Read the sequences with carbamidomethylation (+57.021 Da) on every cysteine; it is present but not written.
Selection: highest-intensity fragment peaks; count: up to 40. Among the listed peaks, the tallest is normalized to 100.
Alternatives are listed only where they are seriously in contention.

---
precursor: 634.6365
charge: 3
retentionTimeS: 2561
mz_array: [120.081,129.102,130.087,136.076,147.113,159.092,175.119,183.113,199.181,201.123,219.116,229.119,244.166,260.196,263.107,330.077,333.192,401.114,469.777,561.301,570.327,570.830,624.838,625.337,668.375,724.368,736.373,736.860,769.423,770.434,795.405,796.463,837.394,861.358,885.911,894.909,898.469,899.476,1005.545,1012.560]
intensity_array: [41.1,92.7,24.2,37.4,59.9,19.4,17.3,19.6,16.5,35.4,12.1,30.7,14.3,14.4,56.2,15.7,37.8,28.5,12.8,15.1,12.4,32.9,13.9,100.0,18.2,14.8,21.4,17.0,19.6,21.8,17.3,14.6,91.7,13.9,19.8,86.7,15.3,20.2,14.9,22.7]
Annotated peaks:
ion	m/z
y1	147.113
y2	333.192
y4	561.301
y5	724.368
y6	795.405
y13^2+	837.394
y14^2+	894.909
b2	229.119
y1-H2O	129.102
y1-NH3	130.087
y14-H2O^2+	885.911
a2	201.123
immonium Y	136.076
immonium W	159.092
Possible sequences:
* LDSDDRLYEAYVEWK (prob. 99%)
Mass error: +1.8 ppm
Explained intensity: 49%
Bonds covered: 7 of 14

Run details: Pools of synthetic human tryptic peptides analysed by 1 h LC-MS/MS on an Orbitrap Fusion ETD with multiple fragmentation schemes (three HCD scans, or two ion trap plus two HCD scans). Fragmentation | HCD. Material: synthetic peptides.